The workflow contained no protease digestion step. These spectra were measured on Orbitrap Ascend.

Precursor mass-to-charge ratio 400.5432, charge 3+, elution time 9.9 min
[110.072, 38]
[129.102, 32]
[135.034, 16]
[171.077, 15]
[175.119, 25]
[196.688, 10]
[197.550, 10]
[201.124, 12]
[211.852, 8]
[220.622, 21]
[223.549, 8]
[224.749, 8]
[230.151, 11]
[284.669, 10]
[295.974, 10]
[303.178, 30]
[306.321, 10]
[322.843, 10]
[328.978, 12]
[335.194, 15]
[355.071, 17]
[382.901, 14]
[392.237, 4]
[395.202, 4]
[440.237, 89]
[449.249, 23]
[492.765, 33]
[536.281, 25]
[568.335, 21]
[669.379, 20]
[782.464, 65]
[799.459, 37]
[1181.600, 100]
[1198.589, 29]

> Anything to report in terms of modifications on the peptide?
Modifications to report: none.

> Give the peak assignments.
mz,ion
175.119,y1 +R
303.178,y2 +Q
440.237,y3 +H
220.622,y3++
568.335,y4 +K
284.669,y4++
669.379,y5 +T
335.194,y5++
782.464,y6 +L
449.249,y7++ +D
492.765,y8++ +S
536.281,y9++ +S
230.151,int TK
110.072,H immonium

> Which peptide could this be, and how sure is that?
* QSSDLTKHQR | 99%

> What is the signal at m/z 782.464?
m/z: 782.464 | Ion: y6 | Description: the last 6 residues (LTKHQR), charge 1+

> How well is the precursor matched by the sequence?
Error in ppm: +1.9 (calculated m/z 400.5424).

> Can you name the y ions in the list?
y1, y2, y3, y4, y5, y6, y7, y8 and y9.

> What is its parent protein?
Zinc finger protein with KRAB and SCAN domains 1 (ZKSCAN1, P17029), residues 472 to 481.